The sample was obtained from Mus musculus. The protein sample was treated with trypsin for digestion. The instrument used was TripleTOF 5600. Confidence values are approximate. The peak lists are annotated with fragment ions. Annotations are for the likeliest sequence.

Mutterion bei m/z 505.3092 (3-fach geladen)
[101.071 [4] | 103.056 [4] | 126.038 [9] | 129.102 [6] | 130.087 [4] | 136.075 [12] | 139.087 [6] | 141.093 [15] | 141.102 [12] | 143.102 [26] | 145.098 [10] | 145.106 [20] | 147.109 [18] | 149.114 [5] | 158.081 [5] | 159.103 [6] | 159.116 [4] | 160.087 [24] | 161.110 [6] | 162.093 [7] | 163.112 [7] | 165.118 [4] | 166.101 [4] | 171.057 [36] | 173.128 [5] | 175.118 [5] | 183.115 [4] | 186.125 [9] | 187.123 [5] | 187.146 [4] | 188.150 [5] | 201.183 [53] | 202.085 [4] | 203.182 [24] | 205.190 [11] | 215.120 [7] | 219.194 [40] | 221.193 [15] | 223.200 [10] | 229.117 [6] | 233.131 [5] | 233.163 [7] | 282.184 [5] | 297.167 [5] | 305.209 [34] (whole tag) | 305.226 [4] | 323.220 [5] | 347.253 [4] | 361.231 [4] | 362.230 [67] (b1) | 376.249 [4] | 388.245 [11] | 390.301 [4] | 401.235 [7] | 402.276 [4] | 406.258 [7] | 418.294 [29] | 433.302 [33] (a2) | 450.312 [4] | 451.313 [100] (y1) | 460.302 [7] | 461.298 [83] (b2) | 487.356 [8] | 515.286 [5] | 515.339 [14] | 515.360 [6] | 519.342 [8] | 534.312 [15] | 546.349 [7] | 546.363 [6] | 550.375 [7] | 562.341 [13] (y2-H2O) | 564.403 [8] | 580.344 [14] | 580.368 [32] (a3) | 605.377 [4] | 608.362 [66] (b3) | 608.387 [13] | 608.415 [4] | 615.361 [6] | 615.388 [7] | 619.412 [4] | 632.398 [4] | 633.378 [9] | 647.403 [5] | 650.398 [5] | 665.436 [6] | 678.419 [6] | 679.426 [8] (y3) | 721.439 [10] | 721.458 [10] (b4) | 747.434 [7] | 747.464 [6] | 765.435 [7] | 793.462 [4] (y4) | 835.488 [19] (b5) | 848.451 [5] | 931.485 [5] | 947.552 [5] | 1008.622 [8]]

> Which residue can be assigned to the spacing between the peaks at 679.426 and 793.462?
Subtraction gives 114.036, which matches the residue mass of asparagine (N) (114.043).

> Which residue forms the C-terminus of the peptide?
Residue: lysine (K).

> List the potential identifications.
[iTRAQ8plex]-GVFINVEK[iTRAQ8plex]
Estimated confidence: 99%

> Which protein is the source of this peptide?
Exocyst complex component 1 (Exoc1, Q8R3S6), residues 708 to 715.

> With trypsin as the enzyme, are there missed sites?
No, none.

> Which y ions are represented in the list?
y1, y3 and y4.